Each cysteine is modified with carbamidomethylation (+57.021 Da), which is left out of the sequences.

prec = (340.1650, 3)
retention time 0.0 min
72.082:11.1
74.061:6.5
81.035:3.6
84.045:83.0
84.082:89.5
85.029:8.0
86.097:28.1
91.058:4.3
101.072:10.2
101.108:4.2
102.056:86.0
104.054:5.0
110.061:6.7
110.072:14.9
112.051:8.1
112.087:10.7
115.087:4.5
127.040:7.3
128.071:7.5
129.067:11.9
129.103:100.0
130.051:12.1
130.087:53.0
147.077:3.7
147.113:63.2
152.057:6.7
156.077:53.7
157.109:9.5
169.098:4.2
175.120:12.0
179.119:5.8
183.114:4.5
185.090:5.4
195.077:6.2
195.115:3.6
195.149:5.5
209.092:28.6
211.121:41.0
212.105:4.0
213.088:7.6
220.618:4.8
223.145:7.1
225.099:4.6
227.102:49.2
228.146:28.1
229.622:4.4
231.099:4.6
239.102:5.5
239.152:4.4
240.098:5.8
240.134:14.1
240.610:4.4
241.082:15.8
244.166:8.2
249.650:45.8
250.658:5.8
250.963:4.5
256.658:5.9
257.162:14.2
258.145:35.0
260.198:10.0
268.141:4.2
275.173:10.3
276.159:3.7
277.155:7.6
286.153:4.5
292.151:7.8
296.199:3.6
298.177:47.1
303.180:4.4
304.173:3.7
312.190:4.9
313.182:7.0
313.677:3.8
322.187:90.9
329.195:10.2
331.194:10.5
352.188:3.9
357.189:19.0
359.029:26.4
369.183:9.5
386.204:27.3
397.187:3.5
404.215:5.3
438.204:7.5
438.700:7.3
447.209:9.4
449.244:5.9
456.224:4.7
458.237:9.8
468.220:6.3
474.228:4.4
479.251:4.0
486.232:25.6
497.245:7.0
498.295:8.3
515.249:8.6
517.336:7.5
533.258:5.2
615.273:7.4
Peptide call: AREEEEQK [very high]
PTMs: none
Monoisotopic mass: 1017.4727 Da
Error: +0.5 ppm
Intensity explained: 49%
Order not fixed by the main ion series: none
Fragment ions: 147.113: y1; 74.061: y1^2; 275.173: y2; 404.215: y3; 533.258: y4; 474.228: y7^2; 228.146: b2; 357.189: b3; 486.232: b4; 615.273: b5; 129.103: y1-H2O; 130.087: y1-NH3; 257.162: y2-H2O; 258.145: y2-NH3; 386.204: y3-H2O; 515.249: y4-H2O; 211.121: b2-NH3; 468.220: b4-H2O; 329.195: a3; 458.237: a4; 84.045: E-H2O immonium; 84.082: K-NH3 immonium; 101.072: Q immonium; 101.108: K immonium; 102.056: E immonium; 112.087: R-NH3 immonium

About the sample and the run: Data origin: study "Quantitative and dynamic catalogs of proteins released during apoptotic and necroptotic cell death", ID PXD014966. Taxon: Homo sapiens. Urea denaturation and sonication, DTT reduction, iodoacetamide alkylation, LysC/trypsin overnight digestion, C18 StageTip cleanup; label-free LC-MS/MS on Orbitrap instruments. Sample conditions: time: 1 h; method: label-free. The proteins underwent trypsin digestion. Ion dissociation was performed by HCD.